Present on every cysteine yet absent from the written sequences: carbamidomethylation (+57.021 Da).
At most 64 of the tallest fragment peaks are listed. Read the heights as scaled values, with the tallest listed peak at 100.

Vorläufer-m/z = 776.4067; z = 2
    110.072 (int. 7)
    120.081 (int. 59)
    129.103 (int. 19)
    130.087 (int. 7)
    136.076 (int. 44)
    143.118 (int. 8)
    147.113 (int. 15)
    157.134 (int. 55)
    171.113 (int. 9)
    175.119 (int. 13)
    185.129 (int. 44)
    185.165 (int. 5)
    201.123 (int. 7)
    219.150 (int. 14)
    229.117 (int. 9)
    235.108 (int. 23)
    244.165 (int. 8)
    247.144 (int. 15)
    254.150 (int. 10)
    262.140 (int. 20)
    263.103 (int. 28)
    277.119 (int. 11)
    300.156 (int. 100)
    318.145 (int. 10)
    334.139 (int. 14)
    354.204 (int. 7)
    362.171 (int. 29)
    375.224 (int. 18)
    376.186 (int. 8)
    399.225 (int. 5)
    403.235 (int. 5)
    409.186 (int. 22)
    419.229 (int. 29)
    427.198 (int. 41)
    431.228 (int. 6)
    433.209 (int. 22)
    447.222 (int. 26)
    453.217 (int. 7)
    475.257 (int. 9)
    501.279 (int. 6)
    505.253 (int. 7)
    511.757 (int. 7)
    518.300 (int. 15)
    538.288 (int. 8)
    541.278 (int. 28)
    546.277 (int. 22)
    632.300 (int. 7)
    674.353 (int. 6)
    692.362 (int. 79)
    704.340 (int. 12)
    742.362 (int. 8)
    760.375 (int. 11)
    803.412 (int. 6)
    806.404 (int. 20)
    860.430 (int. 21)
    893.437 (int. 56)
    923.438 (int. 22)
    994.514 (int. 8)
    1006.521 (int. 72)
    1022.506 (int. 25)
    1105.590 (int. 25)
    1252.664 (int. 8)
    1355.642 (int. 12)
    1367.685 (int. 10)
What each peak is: y1 at 147.113, y2 at 262.140, y3 at 375.224, y4 at 538.288, y6 at 692.362, y7 at 806.404, y8 at 893.437, y9 at 1006.521, y10 at 1105.590, y11 at 1252.664, y12 at 1367.685, b2 at 185.129, b3 at 300.156, b4 at 447.222, y1-H2O at 129.103, y1-NH3 at 130.087, y6-H2O at 674.353, a2 at 157.134, a4 at 419.229, int(LS) at 201.123, int(FV-CO) at 219.150, int(LD) at 229.117, int(DF-CO) at 235.108, int(FV) at 247.144, int(DF) at 263.103, int(PGY) at 318.145, int(DFV) at 362.171, int(LDF) at 376.186, int(PGYI) at 431.228, int(LDFV) at 475.257, immonium F at 120.081, immonium Y at 136.076
Rank 1: ALDFVLSNPGYIDK
Match confidence: 0.99
Next best: nothing close
Modified residues: none; Formula: C72H110N16O22; Monoisotopic mass: 1550.7981 Da; Bonds covered: 11 of 13; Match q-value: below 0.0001; Taxon: Ectocarpus siliculosus; Order not shown by the fragments: A1-L2, P9-G10

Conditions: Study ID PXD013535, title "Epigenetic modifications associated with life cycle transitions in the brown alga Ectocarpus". Taxonomy: Ectocarpus siliculosus. Proteins were digested with trypsin. Instrument: Q Exactive HF-X; fragmentation: HCD.